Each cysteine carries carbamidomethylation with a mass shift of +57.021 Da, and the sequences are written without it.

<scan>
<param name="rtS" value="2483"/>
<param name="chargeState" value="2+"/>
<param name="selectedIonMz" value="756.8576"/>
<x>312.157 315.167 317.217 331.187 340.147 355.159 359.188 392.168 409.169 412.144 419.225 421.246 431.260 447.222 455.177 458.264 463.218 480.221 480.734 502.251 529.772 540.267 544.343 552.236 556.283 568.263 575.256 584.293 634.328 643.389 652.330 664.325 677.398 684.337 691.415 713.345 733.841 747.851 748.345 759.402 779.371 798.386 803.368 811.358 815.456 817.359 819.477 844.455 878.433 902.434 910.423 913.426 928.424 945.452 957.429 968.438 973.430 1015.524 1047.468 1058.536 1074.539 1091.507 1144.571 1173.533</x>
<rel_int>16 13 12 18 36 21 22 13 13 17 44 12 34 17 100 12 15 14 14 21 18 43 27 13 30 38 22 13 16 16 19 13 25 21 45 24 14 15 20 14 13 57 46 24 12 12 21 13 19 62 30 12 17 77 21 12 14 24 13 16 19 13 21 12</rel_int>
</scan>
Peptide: [Gln->pyro-Glu]-QDLDIFNQHSQGK - near certain
Modifications: cyclisation to pyroglutamate on the N-terminus
Molecular formula: C65H97N19O23
Mass error: +0.1 ppm
Bond coverage: 7 of 12
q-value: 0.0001
Neutral mass: 1511.701 Da
Peak annotations:
312.157: a3
315.167: y3-NH3
340.147: b3
419.225: y4
455.177: b4
529.772: y9++
540.267: a5
556.283: y5
568.263: b5
684.337: y6
747.851: prec-H2O++
748.345: prec-NH3++
798.386: y7
811.358: b7-H2O
928.424: y8-NH3
945.452: y8
957.429: b8
1058.536: y9

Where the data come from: The material is from Arabidopsis thaliana. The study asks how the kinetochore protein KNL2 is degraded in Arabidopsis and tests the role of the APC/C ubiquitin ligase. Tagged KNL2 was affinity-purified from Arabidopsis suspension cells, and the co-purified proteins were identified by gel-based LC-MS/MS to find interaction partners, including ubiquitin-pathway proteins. Sample details: extract: IgG bead affinity purification, in-gel tryptic digest. Proteolysis: trypsin. Which instrument? maXis.